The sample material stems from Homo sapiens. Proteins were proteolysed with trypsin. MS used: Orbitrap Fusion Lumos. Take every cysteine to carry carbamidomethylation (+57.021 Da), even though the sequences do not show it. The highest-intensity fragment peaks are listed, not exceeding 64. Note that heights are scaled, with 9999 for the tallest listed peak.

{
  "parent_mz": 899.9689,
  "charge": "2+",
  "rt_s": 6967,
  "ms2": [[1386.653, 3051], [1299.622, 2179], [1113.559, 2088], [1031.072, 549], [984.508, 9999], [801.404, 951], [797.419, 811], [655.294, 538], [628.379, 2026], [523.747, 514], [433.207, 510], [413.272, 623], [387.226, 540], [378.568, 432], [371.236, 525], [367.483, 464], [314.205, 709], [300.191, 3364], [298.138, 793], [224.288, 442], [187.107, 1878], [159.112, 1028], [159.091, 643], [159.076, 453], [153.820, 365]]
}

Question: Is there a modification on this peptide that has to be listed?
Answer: No modification to report.

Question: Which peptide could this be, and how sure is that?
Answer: SVLLSWEPGSDGLSPVR, 99%

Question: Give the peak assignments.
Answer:
159.09	immonium W
159.11	a2+
187.11	b2+
300.19	b3+
314.21	int(LLS)
371.24	y3+
413.27	b4+
628.38	y6+
797.42	b7-H2O+
984.51	y10+
1113.56	y11+
1299.62	y12+
1386.65	y13+

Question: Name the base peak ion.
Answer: The peak at m/z 984.508 is assigned to y10+, which represents the last 10 residues (PGSDGLSPVR), charge 1+.

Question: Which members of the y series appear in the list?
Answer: y3, y6, y10, y11, y12 and y13.